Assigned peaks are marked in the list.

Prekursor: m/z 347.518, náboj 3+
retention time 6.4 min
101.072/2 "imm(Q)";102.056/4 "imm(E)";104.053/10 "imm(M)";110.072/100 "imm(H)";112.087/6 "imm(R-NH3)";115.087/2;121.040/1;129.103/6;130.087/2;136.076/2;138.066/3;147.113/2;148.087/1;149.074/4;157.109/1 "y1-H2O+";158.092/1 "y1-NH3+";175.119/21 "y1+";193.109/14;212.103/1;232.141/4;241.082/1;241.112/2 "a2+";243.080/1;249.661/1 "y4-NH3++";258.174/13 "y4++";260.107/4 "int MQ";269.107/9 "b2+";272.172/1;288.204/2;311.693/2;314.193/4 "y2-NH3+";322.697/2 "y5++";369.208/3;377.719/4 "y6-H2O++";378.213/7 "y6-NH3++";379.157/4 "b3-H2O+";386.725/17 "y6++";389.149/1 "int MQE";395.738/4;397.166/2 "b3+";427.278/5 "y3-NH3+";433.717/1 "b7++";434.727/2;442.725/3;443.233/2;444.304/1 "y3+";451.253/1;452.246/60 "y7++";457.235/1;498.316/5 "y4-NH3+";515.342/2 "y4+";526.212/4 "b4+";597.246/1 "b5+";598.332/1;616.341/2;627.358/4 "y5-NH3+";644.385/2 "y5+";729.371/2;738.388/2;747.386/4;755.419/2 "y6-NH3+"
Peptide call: HMQEALRR (99%)
Chemical formula: C42H73N17O12S
Theoretical neutral mass: 1039.5345 Da
Share of listed intensity explained: 80%
Cleavages seen: 6 of 7
Observed mass: 1039.532 Da
Stretches of unproven order: L6-R7

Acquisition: Sampled organism(s): Homo sapiens. Recorded for this sample: material: ejaculated spermatozoa. The proteins were cleaved with trypsin. Fragmentation was done with HCD.